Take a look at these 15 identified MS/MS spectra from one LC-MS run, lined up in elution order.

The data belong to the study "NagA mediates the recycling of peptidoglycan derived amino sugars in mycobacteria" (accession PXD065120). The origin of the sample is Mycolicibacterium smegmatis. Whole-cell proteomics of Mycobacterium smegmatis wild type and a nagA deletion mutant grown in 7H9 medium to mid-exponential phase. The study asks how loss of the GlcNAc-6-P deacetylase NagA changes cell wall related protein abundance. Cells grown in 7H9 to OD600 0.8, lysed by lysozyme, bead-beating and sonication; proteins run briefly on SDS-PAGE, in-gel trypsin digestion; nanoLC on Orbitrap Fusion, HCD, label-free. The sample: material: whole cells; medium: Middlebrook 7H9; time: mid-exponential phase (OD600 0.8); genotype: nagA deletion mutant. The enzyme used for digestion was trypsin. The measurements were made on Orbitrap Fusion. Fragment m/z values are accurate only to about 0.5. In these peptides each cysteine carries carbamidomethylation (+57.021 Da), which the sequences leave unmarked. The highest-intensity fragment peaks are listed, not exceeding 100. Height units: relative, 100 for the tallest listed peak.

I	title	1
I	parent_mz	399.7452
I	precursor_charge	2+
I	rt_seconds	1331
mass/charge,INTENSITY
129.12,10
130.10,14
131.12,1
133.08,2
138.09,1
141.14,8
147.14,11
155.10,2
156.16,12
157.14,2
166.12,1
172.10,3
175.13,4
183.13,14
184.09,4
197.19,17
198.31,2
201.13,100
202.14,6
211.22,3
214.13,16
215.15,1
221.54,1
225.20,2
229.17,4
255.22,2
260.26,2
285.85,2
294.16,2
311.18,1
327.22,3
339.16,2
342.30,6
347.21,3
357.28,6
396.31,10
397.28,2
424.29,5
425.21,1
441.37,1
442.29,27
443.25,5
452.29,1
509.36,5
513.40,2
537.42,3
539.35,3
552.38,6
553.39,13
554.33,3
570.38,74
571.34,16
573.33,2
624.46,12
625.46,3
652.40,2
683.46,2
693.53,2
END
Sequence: DIGRPIK
Reliability: almost certain
Calculated mass: 797.4759 Da | Bonds covered: 5 of 6
Annotated peaks:
201.13  a2
570.38  y5
442.29  b4
571.34  y5 13C
130.10  y1-NH3
553.39  y5-NH3
147.14  y1
129.12  y1-H2O
357.28  y3
342.30  y6++
552.38  y5-H2O
424.29  b4-H2O
443.25  b4 13C
229.17  b2
211.22  b2-H2O
554.33  y5-NH3 13C
539.35  b5
652.40  b6
285.85  y5++
683.46  y6
260.26  y2

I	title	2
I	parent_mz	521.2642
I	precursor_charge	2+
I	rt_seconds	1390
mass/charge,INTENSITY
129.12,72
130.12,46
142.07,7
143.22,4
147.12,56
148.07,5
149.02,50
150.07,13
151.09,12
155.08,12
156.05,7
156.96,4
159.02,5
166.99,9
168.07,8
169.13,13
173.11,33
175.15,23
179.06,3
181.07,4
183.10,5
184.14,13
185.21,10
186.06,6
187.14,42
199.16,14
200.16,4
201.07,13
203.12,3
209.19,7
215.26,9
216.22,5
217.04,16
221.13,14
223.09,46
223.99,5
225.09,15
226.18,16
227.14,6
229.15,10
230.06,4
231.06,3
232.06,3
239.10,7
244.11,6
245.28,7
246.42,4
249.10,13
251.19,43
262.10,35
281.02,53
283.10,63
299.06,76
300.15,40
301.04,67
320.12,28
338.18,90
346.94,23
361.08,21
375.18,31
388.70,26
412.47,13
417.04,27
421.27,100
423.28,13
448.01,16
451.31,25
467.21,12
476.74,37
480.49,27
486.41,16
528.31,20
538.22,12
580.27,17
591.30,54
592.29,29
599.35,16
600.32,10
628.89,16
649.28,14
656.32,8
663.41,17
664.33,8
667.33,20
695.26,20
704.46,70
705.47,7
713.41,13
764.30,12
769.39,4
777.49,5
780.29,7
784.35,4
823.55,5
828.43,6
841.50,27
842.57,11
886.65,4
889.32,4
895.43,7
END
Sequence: AEHLSELDK
Reliability: almost certain
Calculated mass: 1040.5138 Da | Bonds covered: 7 of 8
Annotated peaks:
421.27  y7++
338.18  b3
129.12  y1-H2O
704.46  y6
147.12  y1
591.30  y5
262.10  y2
173.11  a2
375.18  y3
320.12  b3-H2O
841.50  y7
451.31  b4
667.33  b6
649.28  b6-H2O
201.07  b2
423.28  a4
538.22  b5
842.57  y7 13C
895.43  b8
780.29  b7
705.47  y6 13C
244.11  y2-H2O
183.10  b2-H2O

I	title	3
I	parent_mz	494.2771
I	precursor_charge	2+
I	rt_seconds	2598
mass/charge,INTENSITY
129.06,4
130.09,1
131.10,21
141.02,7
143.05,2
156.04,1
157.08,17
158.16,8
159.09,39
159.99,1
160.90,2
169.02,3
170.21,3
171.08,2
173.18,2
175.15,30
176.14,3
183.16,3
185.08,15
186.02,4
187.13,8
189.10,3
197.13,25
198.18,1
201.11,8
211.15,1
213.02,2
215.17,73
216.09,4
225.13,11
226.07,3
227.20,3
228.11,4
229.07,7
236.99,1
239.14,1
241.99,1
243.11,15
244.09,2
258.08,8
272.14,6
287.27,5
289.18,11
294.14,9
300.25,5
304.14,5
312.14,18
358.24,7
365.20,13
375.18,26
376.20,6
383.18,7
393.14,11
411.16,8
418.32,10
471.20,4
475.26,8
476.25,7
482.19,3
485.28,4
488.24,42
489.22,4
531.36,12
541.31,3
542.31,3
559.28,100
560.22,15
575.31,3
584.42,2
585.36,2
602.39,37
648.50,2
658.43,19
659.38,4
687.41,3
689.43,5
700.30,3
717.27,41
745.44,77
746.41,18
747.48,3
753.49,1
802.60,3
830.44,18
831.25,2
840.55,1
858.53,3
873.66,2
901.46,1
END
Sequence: ELSVALAER
Reliability: almost certain
Calculated mass: 986.5397 Da | Bonds covered: 8 of 8
Annotated peaks:
559.28  y5
745.44  y7
215.17  a2
488.24  y4
175.15  y1
375.18  y3
658.43  y6
746.41  y7 13C
312.14  b3-H2O
157.08  y1-H2O
560.22  y5 13C
243.11  b2
225.13  b2-H2O
411.16  b4-H2O
358.24  y3-NH3
376.20  y3 13C
304.14  y2
485.28  parent-H2O++
659.38  y6 13C
471.20  y4-NH3
489.22  y4 13C
482.19  b5-H2O
542.31  y5-NH3
858.53  y8
541.31  y5-H2O
585.36  a6

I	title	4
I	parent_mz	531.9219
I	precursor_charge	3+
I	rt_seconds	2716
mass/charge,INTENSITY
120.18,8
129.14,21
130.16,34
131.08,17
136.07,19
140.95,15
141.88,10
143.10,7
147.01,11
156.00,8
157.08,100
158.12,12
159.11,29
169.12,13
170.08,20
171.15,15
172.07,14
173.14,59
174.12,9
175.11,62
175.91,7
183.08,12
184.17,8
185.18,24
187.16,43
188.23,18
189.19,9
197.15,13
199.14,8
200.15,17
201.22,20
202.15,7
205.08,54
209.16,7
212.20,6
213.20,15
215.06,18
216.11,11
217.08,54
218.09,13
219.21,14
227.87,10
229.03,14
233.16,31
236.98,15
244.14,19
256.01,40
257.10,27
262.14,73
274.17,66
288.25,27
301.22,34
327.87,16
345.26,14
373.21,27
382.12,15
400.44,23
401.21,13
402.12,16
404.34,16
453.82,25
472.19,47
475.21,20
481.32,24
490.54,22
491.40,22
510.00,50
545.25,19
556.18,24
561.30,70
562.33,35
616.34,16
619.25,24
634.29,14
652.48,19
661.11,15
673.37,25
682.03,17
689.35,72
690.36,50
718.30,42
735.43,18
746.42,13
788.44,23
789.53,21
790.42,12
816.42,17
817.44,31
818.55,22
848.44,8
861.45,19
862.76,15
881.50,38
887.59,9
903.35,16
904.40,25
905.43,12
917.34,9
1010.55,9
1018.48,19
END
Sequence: TMMLVHYVGNADSR
Reliability: almost certain
Calculated mass: 1592.7439 Da | Bonds covered: 7 of 13
Annotated peaks:
157.08  y1-H2O
262.14  y2
175.11  y1
205.08  a2
510.00  y9++
718.30  y7
881.50  y8
233.16  b2
619.25  y6
545.25  y5-NH3
136.07  immonium Y
244.14  y2-H2O
1018.48  y9
215.06  b2-H2O
848.44  a7

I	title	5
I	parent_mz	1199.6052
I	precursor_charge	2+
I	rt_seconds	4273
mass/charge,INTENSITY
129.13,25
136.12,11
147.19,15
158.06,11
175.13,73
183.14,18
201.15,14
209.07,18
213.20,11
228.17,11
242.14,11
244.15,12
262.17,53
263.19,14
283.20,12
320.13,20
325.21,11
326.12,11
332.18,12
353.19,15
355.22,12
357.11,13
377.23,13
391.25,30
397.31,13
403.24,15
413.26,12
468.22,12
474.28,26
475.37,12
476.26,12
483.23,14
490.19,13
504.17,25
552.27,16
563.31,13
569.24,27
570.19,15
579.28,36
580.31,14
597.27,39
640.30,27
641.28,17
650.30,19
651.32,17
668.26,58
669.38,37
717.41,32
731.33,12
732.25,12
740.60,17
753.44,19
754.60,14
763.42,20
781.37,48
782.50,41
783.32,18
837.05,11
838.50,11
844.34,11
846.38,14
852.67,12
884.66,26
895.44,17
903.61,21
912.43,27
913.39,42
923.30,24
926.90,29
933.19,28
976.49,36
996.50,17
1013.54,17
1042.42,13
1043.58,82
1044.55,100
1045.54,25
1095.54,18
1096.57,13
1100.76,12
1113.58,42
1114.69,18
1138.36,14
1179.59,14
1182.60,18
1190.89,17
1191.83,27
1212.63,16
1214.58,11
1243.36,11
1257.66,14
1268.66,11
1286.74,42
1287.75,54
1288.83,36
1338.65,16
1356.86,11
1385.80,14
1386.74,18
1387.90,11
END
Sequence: TVDGSHALMTVGSVPNTSGLGLER
Reliability: almost certain
Calculated mass: 2397.1958 Da | Bonds covered: 11 of 23
Annotated peaks:
1043.58  y10
175.13  y1
668.26  b7
781.37  b8
1286.74  y13
597.27  b6
579.28  b6-H2O
912.43  b9
569.24  a6
640.30  a7
474.28  y4
763.42  b8-H2O
650.30  b7-H2O
753.44  a8
183.14  b2-H2O
1190.89  parent-H2O++
1013.54  b10 or y20++
1212.63  y12-NH3
201.15  b2
580.31  b6-H2O 13C
1385.80  y14
731.33  y7
355.22  b4-H2O
1268.66  y13-H2O
158.06  y1-NH3

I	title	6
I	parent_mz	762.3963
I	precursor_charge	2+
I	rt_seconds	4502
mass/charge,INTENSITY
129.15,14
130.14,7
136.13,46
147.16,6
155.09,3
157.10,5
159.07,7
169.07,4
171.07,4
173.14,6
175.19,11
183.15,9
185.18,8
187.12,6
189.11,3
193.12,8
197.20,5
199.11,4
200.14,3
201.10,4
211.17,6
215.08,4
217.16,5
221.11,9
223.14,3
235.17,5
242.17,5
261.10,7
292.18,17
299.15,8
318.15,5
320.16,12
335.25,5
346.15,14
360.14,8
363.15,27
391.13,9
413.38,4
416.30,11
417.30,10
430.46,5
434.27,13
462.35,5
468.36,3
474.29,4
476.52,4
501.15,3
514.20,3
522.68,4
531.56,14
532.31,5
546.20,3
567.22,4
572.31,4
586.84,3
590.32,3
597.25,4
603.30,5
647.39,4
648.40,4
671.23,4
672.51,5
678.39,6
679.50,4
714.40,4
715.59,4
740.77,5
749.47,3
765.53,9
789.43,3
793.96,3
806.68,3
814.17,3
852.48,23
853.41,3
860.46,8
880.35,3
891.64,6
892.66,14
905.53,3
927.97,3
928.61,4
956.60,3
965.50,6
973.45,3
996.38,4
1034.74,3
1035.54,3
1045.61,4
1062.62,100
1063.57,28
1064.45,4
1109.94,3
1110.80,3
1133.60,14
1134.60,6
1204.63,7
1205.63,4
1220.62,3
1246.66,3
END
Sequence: VGYAAPISSFDQLR
Reliability: almost certain
Calculated mass: 1522.7780 Da | Bonds covered: 8 of 13
Annotated peaks:
1062.62  y9
136.13  immonium Y
1063.57  y9 13C
363.15  a4
852.48  y7
292.18  a3
129.15  a2
1133.60  y10
434.27  a5
320.16  b3
175.19  y1
416.30  y3
765.53  y6
391.13  b4
1204.63  y11
678.39  y5
1134.60  y10 13C
672.51  b7
462.35  b5
1045.61  y9-NH3
1205.63  y11 13C
853.41  y7 13C

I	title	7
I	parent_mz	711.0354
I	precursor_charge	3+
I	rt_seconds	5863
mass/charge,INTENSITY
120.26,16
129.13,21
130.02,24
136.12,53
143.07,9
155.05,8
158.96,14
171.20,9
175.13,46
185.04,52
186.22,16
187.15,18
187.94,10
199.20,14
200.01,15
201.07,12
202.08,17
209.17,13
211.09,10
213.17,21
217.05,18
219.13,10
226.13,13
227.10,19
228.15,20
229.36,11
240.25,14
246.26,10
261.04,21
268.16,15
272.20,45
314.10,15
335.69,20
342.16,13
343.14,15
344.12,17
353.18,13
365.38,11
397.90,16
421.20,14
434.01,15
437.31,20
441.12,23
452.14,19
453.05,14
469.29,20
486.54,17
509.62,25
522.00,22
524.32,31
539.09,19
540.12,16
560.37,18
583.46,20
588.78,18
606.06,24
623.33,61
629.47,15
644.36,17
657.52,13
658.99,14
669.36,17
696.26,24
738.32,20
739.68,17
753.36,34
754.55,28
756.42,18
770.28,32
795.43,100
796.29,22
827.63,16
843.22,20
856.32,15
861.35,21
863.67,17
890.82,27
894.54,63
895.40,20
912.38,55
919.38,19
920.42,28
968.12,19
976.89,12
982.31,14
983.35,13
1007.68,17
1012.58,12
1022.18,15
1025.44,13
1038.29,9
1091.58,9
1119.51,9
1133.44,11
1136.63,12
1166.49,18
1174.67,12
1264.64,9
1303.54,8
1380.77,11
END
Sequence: VIPDEVVDDAAIVGDVSYVR
Reliability: almost certain
Calculated mass: 2130.0845 Da | Bonds covered: 9 of 19
Annotated peaks:
795.43  y7
894.54  y8
623.33  y5
136.12  immonium Y
185.04  a2
175.13  y1
524.32  y4
796.29  y7 13C
213.17  b2
437.31  y3
895.40  y8 13C
738.32  y6
1007.68  y9 or y19-H2O++
1264.64  y12

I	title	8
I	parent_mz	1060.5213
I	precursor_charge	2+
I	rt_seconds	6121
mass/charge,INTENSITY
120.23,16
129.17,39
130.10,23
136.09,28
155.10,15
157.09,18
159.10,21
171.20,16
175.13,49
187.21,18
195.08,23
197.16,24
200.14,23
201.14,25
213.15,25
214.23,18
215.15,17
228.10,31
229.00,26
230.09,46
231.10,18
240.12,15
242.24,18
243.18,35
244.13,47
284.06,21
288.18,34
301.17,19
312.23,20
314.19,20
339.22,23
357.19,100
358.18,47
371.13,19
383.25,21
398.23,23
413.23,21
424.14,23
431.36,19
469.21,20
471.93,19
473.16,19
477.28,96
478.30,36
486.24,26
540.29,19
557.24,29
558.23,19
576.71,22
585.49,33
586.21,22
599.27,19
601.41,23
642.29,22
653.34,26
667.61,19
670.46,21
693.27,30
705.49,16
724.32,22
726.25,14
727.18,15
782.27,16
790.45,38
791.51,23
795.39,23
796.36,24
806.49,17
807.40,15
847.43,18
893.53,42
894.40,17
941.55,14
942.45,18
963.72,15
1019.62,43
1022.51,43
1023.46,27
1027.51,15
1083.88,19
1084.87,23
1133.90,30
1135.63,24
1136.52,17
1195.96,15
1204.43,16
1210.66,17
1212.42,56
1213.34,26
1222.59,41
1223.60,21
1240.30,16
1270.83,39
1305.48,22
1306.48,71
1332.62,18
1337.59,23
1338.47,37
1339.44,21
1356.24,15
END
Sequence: IDQIEALDSIESITDGASSR
Reliability: almost certain
Calculated mass: 2119.0281 Da | Bonds covered: 12 of 19
Annotated peaks:
357.19  b3
477.28  y5
175.13  y1
244.13  y2-H2O
1022.51  y10
893.53  y9
1222.59  y12
478.30  y5 13C
693.27  y7
1023.46  y10 13C
653.34  b6-NH3
201.14  a2
1135.63  y11
1337.59  y13
339.22  b3-H2O
642.29  a6
1223.60  y12 13C
670.46  b6
599.27  b5
157.09  y1-H2O
1136.52  y11 13C
894.40  y9 13C
806.49  y8

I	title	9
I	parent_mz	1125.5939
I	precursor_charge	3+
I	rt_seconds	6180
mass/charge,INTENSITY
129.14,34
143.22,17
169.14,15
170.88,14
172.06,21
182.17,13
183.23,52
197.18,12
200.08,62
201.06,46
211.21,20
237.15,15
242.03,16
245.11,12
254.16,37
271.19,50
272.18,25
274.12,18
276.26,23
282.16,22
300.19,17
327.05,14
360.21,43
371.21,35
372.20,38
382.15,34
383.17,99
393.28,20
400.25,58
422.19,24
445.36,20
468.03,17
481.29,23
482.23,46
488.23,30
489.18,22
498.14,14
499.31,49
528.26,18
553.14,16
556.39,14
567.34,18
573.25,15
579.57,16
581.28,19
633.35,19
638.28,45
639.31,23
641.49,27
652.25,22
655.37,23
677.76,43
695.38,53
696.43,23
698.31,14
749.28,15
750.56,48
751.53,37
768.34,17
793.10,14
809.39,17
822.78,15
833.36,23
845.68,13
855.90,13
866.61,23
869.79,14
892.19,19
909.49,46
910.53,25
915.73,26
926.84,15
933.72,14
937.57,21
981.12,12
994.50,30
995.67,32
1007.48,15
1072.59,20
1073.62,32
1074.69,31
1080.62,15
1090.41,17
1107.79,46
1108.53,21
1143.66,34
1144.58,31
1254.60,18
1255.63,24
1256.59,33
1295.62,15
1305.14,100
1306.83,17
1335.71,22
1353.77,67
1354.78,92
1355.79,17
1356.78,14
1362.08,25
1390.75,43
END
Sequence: QAAEVVGIPFDKYSQAGLFPIAYTIGTDFKK
Reliability: almost certain
Calculated mass: 3373.7598 Da | Bonds covered: 13 of 30
Annotated peaks:
383.17  b4-NH3
1353.77  y12
200.08  b2
400.25  b4
695.38  y6
271.19  b3
499.31  b5
482.23  b5-NH3
1107.79  b21-H2O++
909.49  y8
638.28  y5
254.16  b3-NH3
1143.66  y10
129.14  y1-H2O
1256.59  y11
1144.58  y10 13C
910.53  y8 13C
1255.63  b12 or y22++
422.19  y3
696.43  y6 13C
639.31  y5 13C
481.29  b5-H2O
655.37  b7
1335.71  y12-H2O
172.06  a2
1072.59  y9
581.28  b6-NH3
182.17  b2-H2O

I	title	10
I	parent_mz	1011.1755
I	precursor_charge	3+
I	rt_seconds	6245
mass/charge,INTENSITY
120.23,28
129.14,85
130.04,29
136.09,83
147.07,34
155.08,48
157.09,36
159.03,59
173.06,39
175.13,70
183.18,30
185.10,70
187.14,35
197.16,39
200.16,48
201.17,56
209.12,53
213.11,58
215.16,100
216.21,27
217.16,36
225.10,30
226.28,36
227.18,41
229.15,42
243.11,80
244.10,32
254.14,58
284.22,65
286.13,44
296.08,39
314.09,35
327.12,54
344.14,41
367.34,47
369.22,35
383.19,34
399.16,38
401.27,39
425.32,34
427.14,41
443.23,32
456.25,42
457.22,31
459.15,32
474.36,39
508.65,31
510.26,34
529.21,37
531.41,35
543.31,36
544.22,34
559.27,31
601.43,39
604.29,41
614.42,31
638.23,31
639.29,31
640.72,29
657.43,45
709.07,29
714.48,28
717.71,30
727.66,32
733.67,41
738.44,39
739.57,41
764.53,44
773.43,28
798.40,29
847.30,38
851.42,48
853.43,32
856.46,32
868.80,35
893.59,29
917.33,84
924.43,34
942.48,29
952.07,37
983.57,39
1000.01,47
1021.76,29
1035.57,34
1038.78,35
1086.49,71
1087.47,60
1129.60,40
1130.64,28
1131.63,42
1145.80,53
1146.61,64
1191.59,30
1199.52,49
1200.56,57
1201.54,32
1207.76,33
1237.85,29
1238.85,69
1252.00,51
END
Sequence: AHGYDLGADDAIPGVISGDGDALIHALIER
Reliability: almost certain
Calculated mass: 3030.5047 Da | Bonds covered: 10 of 29
Annotated peaks:
136.09  immonium Y
1086.49  b11
175.13  y1
1087.47  b11 13C
209.12  b2
1199.52  b12
851.42  y7
738.44  y6
601.43  y5
157.09  y1-H2O
868.80  y17++ or y26+++
1035.57  y9
1207.76  y11
714.48  b7
773.43  y23+++

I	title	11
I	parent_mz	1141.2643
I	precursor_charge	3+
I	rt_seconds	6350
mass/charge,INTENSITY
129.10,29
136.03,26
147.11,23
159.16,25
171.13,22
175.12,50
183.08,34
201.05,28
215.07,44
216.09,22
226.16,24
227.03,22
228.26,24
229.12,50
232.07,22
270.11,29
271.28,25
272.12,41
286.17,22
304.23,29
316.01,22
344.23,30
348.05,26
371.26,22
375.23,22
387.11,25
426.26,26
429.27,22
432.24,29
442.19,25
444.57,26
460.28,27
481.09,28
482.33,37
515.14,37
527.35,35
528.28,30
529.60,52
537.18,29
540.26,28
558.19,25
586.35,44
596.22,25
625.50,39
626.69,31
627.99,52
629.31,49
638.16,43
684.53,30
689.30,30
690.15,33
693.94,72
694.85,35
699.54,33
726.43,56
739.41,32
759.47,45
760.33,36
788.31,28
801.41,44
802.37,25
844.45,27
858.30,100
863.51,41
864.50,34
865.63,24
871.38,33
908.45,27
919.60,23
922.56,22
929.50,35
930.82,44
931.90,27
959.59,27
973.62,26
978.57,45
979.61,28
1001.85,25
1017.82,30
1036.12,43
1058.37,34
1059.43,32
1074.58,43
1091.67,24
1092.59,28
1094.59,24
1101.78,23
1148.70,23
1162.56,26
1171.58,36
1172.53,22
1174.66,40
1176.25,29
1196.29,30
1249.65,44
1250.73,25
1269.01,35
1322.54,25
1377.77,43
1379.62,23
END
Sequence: VEAARPYAAEITNMLTELAGASALDHPLLVER
Reliability: almost certain
Calculated mass: 3420.7711 Da | Bonds covered: 18 of 31
Annotated peaks:
693.94  b13++
726.43  y6
229.12  b2
175.12  y1
629.31  y5
978.57  y8
759.47  b14++
586.35  b11++
1249.65  y11
930.82  b17++
1377.77  y13
272.12  a3
863.51  y7
625.50  y11++
1171.58  b11
527.35  b5
929.50  b9
304.23  y2
432.24  y7++
979.61  y8 13C
201.05  a2
136.03  immonium Y
1162.56  y10
1250.73  y11 13C
1091.67  y9
1172.53  b11 13C
286.17  y2-H2O
371.26  b4

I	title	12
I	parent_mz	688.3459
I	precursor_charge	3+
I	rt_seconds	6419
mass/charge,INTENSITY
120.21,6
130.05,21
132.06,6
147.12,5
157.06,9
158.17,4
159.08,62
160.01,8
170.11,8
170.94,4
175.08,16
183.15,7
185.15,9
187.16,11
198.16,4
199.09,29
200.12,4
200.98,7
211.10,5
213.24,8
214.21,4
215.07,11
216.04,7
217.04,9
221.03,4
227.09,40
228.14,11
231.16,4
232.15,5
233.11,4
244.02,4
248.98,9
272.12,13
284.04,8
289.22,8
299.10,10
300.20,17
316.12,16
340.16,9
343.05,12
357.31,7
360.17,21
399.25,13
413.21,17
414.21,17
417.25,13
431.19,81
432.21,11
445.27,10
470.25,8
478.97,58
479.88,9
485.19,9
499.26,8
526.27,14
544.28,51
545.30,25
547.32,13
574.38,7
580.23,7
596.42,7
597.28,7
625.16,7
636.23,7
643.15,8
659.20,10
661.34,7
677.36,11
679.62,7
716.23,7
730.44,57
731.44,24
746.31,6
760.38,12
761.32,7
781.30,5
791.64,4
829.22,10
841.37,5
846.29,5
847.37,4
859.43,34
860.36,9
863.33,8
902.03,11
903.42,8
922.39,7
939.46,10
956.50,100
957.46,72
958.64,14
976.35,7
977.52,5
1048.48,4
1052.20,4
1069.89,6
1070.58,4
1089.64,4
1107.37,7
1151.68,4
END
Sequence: WETFLTSELPEWLAANR
Reliability: almost certain
Calculated mass: 2062.0160 Da | Bonds covered: 11 of 16
Annotated peaks:
956.50  y8
431.19  y4
957.46  y8 13C
159.08  immonium W
478.97  y8++
730.44  y6
544.28  y5
859.43  y7
545.30  y5 13C
731.44  y6 13C
360.17  y3
413.21  y4-H2O
316.12  b2
175.08  y1
526.27  y5-H2O or y9-H2O++
272.12  y2-NH3
417.25  b3
399.25  b3-H2O
760.38  b6-H2O or b12++
677.36  b5
432.21  y4 13C
939.46  y16++ or y8-NH3
157.06  y1-H2O
860.36  y7 13C
289.22  y2
120.21  immonium F

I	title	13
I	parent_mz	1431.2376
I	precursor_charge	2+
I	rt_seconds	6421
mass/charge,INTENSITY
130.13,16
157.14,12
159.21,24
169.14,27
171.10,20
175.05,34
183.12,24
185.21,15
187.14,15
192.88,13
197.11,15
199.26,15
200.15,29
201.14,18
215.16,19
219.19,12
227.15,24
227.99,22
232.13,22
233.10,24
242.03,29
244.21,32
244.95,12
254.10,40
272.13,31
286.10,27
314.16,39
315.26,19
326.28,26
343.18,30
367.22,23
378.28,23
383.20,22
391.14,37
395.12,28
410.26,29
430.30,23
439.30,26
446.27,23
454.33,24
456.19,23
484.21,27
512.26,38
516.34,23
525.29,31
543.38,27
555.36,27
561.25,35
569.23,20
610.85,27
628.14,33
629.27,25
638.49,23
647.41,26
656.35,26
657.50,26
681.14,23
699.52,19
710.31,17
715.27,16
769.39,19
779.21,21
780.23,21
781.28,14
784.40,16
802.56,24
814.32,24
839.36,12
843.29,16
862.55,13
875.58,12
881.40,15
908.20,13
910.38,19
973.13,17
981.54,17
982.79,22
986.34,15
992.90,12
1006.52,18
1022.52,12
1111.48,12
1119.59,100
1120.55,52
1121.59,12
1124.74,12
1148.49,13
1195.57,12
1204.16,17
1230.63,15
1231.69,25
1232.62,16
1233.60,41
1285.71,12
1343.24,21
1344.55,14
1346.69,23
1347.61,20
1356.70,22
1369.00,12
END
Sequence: GLTLASPTDANEVFVNLPAATFAAVSER
Reliability: highly likely
Calculated mass: 2860.4607 Da | Bonds covered: 10 of 27
Annotated peaks:
1119.59  y11
1120.55  y11 13C
254.10  b3-H2O
391.14  y3
561.25  y5
175.05  y1
244.21  a3
272.13  b3
525.29  b6-H2O
286.10  y2-H2O
367.22  b4-H2O
1346.69  y13
456.19  b5
1347.61  y13 13C
171.10  b2
1232.62  y12
1022.52  y10

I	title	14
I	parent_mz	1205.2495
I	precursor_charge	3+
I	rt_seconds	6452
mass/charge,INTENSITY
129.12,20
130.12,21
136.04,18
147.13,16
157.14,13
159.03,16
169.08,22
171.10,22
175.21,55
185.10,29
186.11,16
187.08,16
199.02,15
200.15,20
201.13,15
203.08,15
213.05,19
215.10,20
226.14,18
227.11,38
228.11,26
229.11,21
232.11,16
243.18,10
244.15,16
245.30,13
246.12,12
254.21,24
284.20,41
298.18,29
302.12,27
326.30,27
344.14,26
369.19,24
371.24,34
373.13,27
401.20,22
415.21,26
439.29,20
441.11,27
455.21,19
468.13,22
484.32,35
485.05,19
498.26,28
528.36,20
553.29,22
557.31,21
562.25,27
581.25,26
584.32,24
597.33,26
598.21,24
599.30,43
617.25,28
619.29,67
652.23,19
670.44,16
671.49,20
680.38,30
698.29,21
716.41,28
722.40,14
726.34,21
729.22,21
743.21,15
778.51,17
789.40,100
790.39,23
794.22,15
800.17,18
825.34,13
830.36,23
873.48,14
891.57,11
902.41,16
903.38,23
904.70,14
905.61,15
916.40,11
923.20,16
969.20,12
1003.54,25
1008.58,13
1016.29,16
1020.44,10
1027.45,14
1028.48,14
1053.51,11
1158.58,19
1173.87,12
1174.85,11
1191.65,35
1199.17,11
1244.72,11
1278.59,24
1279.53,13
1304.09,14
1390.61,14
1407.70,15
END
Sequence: DADAHVAAMSLAGPYLIVDPGQRDNTNFVPESSR
Reliability: highly likely
Calculated mass: 3612.7267 Da | Bonds covered: 6 of 33
Annotated peaks:
175.21  y1
284.20  b3-H2O
680.38  b7
373.13  b4
302.12  b3
169.08  b2-H2O
557.31  y5-H2O
136.04  immonium Y
1016.29  y18++
159.03  a2
187.08  b2
244.15  y2-H2O
157.14  y1-H2O

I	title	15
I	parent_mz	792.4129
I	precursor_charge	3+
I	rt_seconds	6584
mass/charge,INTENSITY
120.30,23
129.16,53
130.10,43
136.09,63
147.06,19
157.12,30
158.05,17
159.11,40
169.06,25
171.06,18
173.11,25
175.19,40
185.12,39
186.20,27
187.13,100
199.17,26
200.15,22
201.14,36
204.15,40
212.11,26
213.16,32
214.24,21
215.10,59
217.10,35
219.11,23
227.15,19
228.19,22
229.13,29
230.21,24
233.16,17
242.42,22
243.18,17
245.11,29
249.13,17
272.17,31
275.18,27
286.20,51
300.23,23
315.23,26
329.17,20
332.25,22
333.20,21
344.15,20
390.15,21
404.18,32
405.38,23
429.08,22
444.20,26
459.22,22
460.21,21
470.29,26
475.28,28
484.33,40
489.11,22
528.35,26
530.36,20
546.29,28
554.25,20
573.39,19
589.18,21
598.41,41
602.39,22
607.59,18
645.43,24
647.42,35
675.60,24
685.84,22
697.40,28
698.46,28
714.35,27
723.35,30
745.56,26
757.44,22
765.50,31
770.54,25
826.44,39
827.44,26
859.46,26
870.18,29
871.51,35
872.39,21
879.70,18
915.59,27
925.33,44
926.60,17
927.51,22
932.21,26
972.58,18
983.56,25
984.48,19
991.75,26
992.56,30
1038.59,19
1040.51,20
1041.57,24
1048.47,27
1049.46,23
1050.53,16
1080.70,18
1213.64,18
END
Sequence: TIAFLASDDAAAVHGAVYIVDAGK
Reliability: almost certain
Calculated mass: 2374.2169 Da | Bonds covered: 12 of 23
Annotated peaks:
187.13  a2
136.09  immonium Y
215.10  b2
129.16  y1-H2O
286.20  b3
204.15  y2
765.50  y7
992.56  y10
245.11  y5++
546.29  b5
915.59  y19++
275.18  y3
528.35  b5-H2O
685.84  y14++
602.39  y6
390.15  y4
147.06  y1